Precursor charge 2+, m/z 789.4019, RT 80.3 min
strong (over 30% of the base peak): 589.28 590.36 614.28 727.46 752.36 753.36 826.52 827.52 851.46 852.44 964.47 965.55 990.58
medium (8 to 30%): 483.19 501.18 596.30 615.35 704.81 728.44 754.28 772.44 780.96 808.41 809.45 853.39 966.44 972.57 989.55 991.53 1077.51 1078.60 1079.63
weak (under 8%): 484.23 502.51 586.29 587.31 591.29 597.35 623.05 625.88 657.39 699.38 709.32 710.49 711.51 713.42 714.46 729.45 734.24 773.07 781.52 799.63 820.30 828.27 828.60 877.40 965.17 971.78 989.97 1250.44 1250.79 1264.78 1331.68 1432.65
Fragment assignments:
y5+ 589.28
y6+ 752.36
y7+ 851.46
y8+ 964.47
y9+ 1077.51
y13++ 704.81
b6+ 501.18
b7+ 614.28
b8+ 727.46
b9+ 826.52
b10+ 989.55
b6-H2O+ 483.19
b7-H2O+ 596.30
b8-H2O+ 709.32
b9-H2O+ 808.41
b9-NH3+ 809.45
a7+ 586.29
a8+ 699.38
What it could be:
1. GLSGGEIIVYPDETK: 0.90
Mass error: -5.8 ppm
Share of listed intensity explained: 41%
Cleavages seen: 6 of 14
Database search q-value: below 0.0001
Protein match: Glutamate synthase [NADH] (AB1Y20_018047, A0AB34JQM8)
Precursor neutral mass: 1576.789 Da

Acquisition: The analysed material came from Prymnesium parvum. Sample conditions: strain: 12B1; material: lyophilized cell pellet; extract: tryptic peptides (urea/SDS lysate). The digestion used trypsin. The fragmentation method was CID, and the measurements were made on Orbitrap Fusion. Fragment tolerance: 0.5 m/z.